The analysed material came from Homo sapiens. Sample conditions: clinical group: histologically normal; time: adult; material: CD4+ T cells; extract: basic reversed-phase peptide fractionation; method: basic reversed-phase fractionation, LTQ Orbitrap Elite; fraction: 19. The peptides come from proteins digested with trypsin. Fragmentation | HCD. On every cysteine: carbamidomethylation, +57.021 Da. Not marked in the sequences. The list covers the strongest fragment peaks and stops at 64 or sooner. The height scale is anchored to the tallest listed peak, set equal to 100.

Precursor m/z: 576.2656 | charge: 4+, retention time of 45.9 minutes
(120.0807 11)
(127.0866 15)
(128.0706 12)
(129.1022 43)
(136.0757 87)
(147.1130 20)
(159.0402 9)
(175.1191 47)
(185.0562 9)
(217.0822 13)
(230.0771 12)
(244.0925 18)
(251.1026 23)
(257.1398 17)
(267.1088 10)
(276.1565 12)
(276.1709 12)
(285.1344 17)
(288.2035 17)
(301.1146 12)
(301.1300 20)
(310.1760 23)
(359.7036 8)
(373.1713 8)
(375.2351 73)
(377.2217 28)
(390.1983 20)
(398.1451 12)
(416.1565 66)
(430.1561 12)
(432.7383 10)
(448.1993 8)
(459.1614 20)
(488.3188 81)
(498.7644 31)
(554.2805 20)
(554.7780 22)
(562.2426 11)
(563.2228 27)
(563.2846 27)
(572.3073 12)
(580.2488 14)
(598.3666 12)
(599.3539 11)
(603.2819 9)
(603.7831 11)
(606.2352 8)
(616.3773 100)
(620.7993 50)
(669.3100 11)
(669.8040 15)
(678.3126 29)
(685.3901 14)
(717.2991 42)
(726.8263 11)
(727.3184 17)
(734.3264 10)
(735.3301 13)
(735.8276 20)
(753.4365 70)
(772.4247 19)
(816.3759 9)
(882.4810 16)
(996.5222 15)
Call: (+43.01)-DYHFKVDNDENEHQLSLR
Match probability: 98%
PTMs: carbamylation on the N-terminus
Calculated mass: 2301.0410 Da
Precursor error: -3.4 ppm
From protein: Nucleophosmin (NPM1, P06748)
Protein's organism: Homo sapiens
Observed mass: 2301.033 Da
Residues the ladder does not order: Y2-H3, D7-N8
Fragment ions:
y1 175.1191
y2 288.2035
y3 375.2351
y4 488.3188
y5 616.3773
y6 753.4365
y6++ 377.2217
y7 882.4810
y8 996.5222
y8++ 498.7644
y9++ 563.2846
y10++ 620.7993
y12++ 735.3301
b1 159.0402
b3 459.1614
b4 606.2352
b5 734.3264
y5-H2O 598.3666
y5-NH3 599.3539
y7-H2O++ 432.7383
y9-H2O++ 554.2805
y9-NH3++ 554.7780
y11-NH3++ 669.3100
y12-NH3++ 726.8263
b5-NH3 717.2991
b9-H2O++ 580.2488
int(DN) 230.0771
int(EN) 244.0925
int(HF-CO) 257.1398
int(EH) 267.1088
int(FK) 276.1709
int(HF) 285.1344
int(YH) 301.1300
int(YHF) 448.1993
imm. F 120.0807
imm. Y 136.0757
y12++ isotope 735.8276